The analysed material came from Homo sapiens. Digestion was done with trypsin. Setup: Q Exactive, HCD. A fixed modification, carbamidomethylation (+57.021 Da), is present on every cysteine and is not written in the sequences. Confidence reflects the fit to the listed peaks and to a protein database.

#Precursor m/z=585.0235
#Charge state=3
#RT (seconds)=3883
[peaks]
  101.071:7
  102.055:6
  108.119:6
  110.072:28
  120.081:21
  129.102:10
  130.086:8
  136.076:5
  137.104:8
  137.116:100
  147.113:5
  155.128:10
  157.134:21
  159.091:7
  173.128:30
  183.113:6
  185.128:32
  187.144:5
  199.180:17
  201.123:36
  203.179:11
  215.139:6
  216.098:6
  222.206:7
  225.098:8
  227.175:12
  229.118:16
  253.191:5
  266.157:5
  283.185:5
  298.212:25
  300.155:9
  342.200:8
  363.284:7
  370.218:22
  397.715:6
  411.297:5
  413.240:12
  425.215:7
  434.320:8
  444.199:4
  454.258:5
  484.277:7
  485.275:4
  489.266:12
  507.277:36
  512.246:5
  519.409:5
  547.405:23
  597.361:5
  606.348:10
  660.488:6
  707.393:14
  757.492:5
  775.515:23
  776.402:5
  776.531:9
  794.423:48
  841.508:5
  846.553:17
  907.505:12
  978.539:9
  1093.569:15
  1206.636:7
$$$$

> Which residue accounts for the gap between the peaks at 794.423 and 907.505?
The interval measures 113.082 and matches leucine or isoleucine (L/I), residue mass 113.084.

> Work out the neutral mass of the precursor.
Using (m/z − 1.00728) × 3, the mass is 1752.049 Da.

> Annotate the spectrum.
y1 +K[Label:13C(6)15N(2)] 155.128
y2 +Q 283.185
y3 +S 370.218
y4 +H 507.277
y5 +V 606.348
y6 +T 707.393
y7 +S 794.423
y7^2 397.715
y8 +L 907.505
y8^2 454.258
y9 +A 978.539
y10 +D 1093.569
b3 +K[Label:13C(6)15N(2)]IL 363.284
b4 +A 434.320
b5 +L 547.405
b6 +L 660.488
b7 +D 775.515
b8 +A 846.553
y1-18 137.116
y2-17 266.157
y4-18 489.266
a2 222.206
a5 519.409
int. LA-28 157.134
int. LS-28 173.128
int. LS-18 183.113
int. LA 185.128
int. IL-28 199.180
int. LS 201.123
int. SQ 216.098
int. HS 225.098
int. IL 227.175
int. LD 229.118
int. ILA 298.212
int. LDA 300.155
int. LLD 342.200
int. ILAL 411.297
int. ALLD 413.240
int. STVH 425.215
imm Q 101.071
imm H 110.072

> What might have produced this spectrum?
K[Label:13C(6)15N(2)]ILALLDALSTVHSQK[Label:13C(6)15N(2)]
Probability correct: 0.99
Other candidates: -

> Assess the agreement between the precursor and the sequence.
Calculated m/z 585.0233 implies an error of +0.4 ppm.

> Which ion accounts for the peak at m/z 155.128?
It is y1 at m/z 155.128: the last residue (K), charge 1+.

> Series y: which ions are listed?
y1, y2, y3, y4, y5, y6, y7, y8, y9 and y10.

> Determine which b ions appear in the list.
b3, b4, b5, b6, b7 and b8.